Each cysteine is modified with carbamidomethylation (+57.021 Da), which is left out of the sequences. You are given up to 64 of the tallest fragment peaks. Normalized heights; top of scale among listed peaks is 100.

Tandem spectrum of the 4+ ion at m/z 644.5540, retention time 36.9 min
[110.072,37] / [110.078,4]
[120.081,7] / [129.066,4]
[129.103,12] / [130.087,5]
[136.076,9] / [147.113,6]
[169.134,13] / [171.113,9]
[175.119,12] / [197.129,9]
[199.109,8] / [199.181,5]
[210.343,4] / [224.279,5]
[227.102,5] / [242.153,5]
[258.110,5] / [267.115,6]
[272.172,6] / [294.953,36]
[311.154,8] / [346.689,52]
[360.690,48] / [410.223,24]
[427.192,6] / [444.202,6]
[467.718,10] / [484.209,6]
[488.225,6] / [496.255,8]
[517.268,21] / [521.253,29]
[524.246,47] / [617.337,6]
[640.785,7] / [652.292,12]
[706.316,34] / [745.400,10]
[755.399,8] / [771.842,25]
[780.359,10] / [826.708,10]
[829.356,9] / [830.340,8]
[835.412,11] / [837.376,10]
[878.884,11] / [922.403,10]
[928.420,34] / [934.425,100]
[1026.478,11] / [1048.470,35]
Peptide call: PTTSHPVVVDMPEHNPGQMGGTMR
Estimated confidence: 99%
Could also be: nothing close
Mods: none; Monoisotopic mass: 2574.1777 Da; Share of listed intensity explained: 70%; Bonds covered: 16 of 23; Protein: CTP synthase 1 (CTPS1, P17812); Species: Homo sapiens; Order taken from the database: T3-H5, P12-H14, G20-M23
Ions assigned: y_9+ = 934.425, b_7++ = 360.690, b_5+ = 524.246, immonium H = 110.072, y_10+ = 1048.470, y_17++ = 928.420, y_13++ = 706.316, y_5+ = 521.253, y_14++ = 771.842, b_8++ = 410.223, b_10++ = 517.268, int PV-CO = 169.134, y_1+ = 175.119, y_6+ = 652.292, y_19++ = 1026.478, y_16++ = 878.884, y_8+ = 837.376, y_23+++ = 826.708, y_9++ = 467.718, y_7+ = 780.359, a_2+ = 171.113, int PV = 197.129, y_15++ = 829.356, b_6++ = 311.154, b_2+ = 199.109, a_5+ = 496.255, int TTSH = 427.192, int PE = 227.102

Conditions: Sample species: Homo sapiens. How were the ions fragmented? By HCD.